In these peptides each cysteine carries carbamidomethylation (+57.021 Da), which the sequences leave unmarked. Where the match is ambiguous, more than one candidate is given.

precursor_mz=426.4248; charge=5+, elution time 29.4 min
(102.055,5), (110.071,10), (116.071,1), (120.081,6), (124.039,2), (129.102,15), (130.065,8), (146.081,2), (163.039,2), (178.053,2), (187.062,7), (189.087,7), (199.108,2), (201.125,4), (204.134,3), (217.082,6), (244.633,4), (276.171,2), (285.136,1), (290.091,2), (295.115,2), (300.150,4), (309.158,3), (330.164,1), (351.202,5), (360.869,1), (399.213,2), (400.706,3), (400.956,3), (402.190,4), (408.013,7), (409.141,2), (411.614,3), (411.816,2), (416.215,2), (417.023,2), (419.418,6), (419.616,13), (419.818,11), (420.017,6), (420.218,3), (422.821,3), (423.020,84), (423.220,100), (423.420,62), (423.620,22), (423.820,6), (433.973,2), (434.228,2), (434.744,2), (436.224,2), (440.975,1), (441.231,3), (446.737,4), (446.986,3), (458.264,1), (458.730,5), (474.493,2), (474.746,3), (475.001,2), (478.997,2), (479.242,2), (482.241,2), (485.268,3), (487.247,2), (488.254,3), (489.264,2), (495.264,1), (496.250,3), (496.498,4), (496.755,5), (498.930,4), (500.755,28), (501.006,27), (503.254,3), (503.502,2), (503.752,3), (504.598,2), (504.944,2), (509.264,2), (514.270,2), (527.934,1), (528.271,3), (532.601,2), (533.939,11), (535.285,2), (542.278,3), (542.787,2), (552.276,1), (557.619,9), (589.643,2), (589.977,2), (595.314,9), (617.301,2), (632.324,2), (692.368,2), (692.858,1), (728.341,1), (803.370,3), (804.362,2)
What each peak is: Imm-E (102.055), Imm-H (110.071), Imm-F (120.081), b2-NH3 (199.108), y2 (204.134), y4(2+) (244.633), y5-H2O(2+) (300.150), y5(2+) (309.158), internal SEI (330.164), y3 (351.202), y7(2+) (402.190), precursor-H2O(5+) (422.821), precursor-NH3(5+) (423.020), precursor-NH3(5+) M+1 (423.220), precursor-NH3(5+) M+2 (423.420), precursor-NH3(5+) M+3 (423.620), y11(3+) (436.224), b4-NH3 (441.231), b4 (458.264), y8(2+) (458.730), b8(2+) (485.268), y4 (488.254), b13(3+) (504.598), y13(3+) (533.939), y14(3+) (557.619), y15(3+) (595.314), y5 (617.301), y6-H2O (728.341), y7 (803.370)
Top candidate: KSEIAHRFKDLGEEHFKG
Confidence: 0.99
Modified residues: none
Chemical formula: C95H146N28O28
Precursor mass error: +0.7 ppm
Share of listed intensity explained: 57%
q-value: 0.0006
Protein: Albumin (ALB, P02769)
Order not fixed by the main ion series: K1-E3, H6-R7, K9-D10, G12-E13, K17-G18

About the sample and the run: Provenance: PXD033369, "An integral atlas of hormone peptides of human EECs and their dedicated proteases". The material is from Homo sapiens. Conditions of this sample: genotype: CPE knockout. Was there a digestion step? No, the peptides were measured without protease treatment. The experiment used Orbitrap Exploris 480 as its mass spectrometer.